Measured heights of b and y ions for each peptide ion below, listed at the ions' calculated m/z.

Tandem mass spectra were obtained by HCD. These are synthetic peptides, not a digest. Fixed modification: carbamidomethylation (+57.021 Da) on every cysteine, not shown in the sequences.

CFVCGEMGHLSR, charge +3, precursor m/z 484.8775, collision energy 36
-----
175.119(410) y1
256.651(280) y4++
262.151(390) y2
285.161(150) y5++
308.106(360) b2
350.682(140) y6++
375.235(520) y3
407.175(160) b3
443.714(200) y8++
512.294(340) y4
523.729(320) y9++
569.315(930) y5
700.356(770) y6
829.398(250) y7
886.420(1000) y8
1046.451(440) y9
-----

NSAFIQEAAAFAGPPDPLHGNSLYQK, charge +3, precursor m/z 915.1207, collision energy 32
-----
147.113(100) y1
202.082(710) b2
273.119(1000) b3
275.171(100) y2
420.188(470) b4
438.235(140) y3
473.741(30) y8++
533.272(90) b5
551.319(30) y4
578.809(70) y10++
636.323(20) y11++
638.351(70) y5
661.330(40) b6
684.849(40) y12++
733.375(600) y13++
752.394(40) y6
761.886(310) y14++
790.373(60) b7
797.405(170) y15++
809.415(260) y7
861.410(30) b8
870.939(150) y16++
906.457(170) y17++
932.447(50) b9
941.976(120) y18++
946.474(190) y8
977.495(150) y19++
1003.484(40) b10
1042.016(90) y20++
1059.558(30) y9
1097.022(40) b22++
1106.045(80) y21++
1156.611(600) y10
1162.587(70) y22++
1271.638(60) y11
1368.691(130) y12
1465.743(280) y13
1522.765(280) y14
1593.802(110) y15
1740.870(70) y16
1811.907(50) y17
-----

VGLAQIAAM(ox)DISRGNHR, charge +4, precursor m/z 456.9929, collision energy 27
-----
157.097(40) b2
175.119(90) y1
270.181(70) b3
341.218(100) b4
363.691(60) y6++
367.845(40) y9+++
391.524(90) y10+++
415.204(80) y11+++
420.233(120) y7++
452.898(20) y12+++
469.277(270) b5
477.747(240) y8++
483.242(10) y4
495.584(10) y13+++
519.263(90) y14+++
551.265(390) y9++
582.361(200) b6
586.783(1000) y10++
622.302(870) y11++
653.398(40) b7
678.844(280) y12++
724.435(20) b8
742.873(50) y13++
778.392(50) y14++
-----

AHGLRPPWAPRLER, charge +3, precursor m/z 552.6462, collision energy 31
-----
175.119(714) y1
209.103(1000) b2
561.314(571) y9++
724.418(714) y12++
741.410(571) b13++
-----

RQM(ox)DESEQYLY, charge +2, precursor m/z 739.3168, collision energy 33
-----
182.081(120) y1
285.167(20) b2
295.165(190) y2
338.640(30) b5++
382.156(30) b6++
432.202(30) b3
446.677(90) b7++
458.229(10) y3
510.706(50) b8++
547.229(90) b4
592.238(150) b9++
676.272(260) b5
763.304(210) b6
892.346(360) b7
1020.405(1000) b8
1183.468(450) b9
1296.552(30) b10
-----